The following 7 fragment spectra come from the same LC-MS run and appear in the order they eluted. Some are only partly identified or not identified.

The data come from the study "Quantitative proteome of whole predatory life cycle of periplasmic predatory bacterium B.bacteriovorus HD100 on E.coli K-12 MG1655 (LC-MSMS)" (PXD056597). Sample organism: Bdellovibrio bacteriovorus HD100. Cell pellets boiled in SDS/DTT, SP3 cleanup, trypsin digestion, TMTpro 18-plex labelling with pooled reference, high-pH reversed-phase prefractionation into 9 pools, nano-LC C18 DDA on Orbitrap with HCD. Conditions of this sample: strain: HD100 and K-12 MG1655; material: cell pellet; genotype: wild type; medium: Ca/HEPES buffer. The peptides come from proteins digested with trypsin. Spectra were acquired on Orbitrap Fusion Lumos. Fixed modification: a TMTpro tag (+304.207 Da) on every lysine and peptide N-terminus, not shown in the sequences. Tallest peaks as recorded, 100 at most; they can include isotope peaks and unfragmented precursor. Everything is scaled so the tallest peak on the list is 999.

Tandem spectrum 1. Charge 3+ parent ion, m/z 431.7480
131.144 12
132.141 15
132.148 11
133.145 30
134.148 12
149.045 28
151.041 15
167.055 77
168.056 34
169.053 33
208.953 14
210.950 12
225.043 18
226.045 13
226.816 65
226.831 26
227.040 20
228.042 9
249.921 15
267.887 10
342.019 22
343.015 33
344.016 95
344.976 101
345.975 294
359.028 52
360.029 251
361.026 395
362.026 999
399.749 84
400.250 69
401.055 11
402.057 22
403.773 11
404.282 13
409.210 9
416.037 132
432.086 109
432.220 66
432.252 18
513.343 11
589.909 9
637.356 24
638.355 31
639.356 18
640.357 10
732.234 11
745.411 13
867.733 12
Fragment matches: none
Candidates, best first: no confident match

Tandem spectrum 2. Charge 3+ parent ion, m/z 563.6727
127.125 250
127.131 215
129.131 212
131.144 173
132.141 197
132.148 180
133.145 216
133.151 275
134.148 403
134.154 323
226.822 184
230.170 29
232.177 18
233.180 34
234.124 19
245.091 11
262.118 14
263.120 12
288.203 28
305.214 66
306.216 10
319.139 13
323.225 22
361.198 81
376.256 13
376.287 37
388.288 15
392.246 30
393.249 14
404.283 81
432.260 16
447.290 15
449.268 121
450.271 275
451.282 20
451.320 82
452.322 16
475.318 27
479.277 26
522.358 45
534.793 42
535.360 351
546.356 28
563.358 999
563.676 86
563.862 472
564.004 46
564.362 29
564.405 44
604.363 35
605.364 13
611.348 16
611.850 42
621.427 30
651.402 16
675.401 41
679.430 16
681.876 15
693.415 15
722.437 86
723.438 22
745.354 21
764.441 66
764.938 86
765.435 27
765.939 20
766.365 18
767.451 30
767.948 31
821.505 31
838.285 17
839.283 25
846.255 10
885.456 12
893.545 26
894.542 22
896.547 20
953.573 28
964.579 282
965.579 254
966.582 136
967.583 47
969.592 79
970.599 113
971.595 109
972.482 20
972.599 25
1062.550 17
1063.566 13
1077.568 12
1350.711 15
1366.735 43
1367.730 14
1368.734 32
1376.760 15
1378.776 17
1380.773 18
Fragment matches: none
Candidates, best first: no reliable match

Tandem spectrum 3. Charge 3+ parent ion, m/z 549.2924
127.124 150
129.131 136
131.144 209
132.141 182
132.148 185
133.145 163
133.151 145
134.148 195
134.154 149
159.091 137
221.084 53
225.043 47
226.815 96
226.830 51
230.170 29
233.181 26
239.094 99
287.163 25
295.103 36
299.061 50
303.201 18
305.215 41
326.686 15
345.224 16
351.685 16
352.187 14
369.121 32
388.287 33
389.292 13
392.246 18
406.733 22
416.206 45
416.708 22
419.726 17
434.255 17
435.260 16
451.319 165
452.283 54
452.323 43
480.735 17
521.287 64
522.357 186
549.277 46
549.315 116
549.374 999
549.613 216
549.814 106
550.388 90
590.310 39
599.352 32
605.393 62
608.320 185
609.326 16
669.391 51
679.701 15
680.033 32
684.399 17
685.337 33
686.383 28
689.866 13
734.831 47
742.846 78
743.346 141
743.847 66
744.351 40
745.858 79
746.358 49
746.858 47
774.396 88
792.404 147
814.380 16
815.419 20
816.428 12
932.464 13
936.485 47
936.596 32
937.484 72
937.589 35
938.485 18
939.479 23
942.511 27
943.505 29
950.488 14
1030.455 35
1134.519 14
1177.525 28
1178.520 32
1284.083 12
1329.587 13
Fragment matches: none
Candidates, best first: not identified

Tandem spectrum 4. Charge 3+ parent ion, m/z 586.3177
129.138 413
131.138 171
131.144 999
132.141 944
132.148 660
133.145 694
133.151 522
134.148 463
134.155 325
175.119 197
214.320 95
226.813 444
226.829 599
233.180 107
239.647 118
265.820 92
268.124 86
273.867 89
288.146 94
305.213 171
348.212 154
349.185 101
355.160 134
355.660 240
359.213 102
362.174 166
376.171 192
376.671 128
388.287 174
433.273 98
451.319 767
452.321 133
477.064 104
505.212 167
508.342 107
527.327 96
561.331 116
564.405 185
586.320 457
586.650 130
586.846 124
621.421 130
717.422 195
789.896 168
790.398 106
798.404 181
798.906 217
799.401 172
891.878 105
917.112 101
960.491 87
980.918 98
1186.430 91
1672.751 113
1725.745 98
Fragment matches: none
Candidates, best first: unassigned

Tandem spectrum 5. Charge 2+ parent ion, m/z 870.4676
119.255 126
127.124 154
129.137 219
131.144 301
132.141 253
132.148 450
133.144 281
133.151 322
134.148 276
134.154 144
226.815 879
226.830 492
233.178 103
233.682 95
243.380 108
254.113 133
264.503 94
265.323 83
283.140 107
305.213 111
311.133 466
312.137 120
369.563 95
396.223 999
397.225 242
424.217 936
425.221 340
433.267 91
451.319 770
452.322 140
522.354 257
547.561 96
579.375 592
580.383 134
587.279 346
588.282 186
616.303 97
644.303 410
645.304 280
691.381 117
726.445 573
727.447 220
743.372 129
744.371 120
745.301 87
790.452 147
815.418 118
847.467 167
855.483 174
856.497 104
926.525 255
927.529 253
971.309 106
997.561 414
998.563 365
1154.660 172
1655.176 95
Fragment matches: none
Candidates, best first: no confident match

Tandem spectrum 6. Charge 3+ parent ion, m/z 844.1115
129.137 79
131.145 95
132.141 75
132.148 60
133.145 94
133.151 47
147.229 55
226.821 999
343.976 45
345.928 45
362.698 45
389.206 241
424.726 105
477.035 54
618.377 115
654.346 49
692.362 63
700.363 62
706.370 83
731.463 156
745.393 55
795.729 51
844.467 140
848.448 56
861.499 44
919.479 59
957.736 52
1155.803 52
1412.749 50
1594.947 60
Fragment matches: none
Candidates, best first: no confident match

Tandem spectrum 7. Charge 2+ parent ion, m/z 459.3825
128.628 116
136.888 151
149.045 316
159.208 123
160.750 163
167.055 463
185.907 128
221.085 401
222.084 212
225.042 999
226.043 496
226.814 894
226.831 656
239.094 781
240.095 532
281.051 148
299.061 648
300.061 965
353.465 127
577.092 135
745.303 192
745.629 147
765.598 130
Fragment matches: none
Candidates, best first: unassigned